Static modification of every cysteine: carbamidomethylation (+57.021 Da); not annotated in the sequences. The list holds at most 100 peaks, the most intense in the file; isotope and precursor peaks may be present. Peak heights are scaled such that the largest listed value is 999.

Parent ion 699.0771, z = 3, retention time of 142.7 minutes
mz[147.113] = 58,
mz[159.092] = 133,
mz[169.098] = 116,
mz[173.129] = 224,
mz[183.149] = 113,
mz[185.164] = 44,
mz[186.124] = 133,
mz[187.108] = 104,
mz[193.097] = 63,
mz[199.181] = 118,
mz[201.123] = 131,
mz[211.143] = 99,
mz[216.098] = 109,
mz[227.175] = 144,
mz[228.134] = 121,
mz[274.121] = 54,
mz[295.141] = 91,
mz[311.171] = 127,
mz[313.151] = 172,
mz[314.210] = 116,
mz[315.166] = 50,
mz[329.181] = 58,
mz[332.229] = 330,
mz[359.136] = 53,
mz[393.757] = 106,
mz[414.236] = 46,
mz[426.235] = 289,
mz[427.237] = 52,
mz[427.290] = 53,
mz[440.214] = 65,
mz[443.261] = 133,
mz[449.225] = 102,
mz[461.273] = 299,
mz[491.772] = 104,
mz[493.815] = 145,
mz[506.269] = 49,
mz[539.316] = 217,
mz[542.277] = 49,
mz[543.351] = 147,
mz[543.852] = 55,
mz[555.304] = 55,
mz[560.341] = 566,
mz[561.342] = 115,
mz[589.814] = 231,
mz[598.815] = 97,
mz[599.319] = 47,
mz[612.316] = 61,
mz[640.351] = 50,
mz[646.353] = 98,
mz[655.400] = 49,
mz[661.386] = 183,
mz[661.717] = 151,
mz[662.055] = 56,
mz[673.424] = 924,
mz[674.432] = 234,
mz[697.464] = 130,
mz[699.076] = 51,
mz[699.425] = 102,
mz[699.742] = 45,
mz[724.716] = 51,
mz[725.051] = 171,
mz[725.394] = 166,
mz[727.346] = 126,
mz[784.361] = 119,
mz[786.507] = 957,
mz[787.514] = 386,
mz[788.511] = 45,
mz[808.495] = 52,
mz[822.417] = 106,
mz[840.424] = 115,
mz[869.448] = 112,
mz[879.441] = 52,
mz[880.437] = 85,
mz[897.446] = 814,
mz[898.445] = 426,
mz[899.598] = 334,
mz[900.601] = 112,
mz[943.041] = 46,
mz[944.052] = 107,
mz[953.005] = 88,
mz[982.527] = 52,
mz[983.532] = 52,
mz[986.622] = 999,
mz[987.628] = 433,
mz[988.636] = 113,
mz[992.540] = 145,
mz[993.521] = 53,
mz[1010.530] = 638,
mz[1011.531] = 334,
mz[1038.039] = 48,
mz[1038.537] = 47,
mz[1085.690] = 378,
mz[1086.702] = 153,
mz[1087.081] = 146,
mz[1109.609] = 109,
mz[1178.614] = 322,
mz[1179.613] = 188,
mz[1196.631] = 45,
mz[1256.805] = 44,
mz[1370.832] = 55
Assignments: 147.11 = y1, 332.23 = y3, 461.27 = y4, 560.34 = y5, 673.42 = y6, 786.51 = y7, 393.76 = y7++, 899.60 = y8, 986.62 = y9, 493.82 = y9++, 1085.69 = y10, 543.35 = y10++, 1370.83 = y13, 943.04 = y17++, 661.39 = y18+++, 211.14 = b2, 426.24 = b4, 539.32 = b5, 840.42 = b7, 897.45 = b8, 1010.53 = b9, 1196.63 = b11, 443.26 = y4-H2O, 822.42 = b7-H2O, 879.44 = b8-H2O, 1178.61 = b11-H2O, 183.15 = a2, 869.45 = a8, 699.08 = parent+++, 169.10 = internal VS-H2O, 173.13 = internal SI-CO, 186.12 = internal GK, 187.11 = internal VS, 199.18 = internal II-CO, 201.12 = internal SI, 216.10 = internal SQ, 227.18 = internal II, 295.14 = internal PSQ-H2O, 311.17 = internal SQL-H2O, 313.15 = internal PSQ, 315.17 = internal EGK, 329.18 = internal SQL, 359.14 = internal WDG, 414.24 = internal VEGK, 427.29 = internal SIIL, 612.32 = internal PSQLW, 159.09 = immonium W, 427.24 = b4 isotope, 543.85 = y10++ isotope, 561.34 = y5 isotope, 661.72 = y18+++ isotope, 662.06 = y18+++ 2nd isotope, 674.43 = y6 isotope, 787.51 = y7 isotope, 788.51 = y7 2nd isotope, 898.45 = b8 isotope, 900.60 = y8 isotope, 987.63 = y9 isotope, 988.64 = y9 2nd isotope, 1011.53 = b9 isotope, 1086.70 = y10 isotope, 1179.61 = b11-H2O isotope
Sequence: IPSQLWDGIVSIILVEGKK, probability 70% / PISQLWDGIVSIILVEGKK, probability 25%

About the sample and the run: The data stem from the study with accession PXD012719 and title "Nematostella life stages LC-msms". Species sampled: Nematostella vectensis. Enzyme: trypsin. Note that the data were acquired on Q Exactive with HCD fragmentation.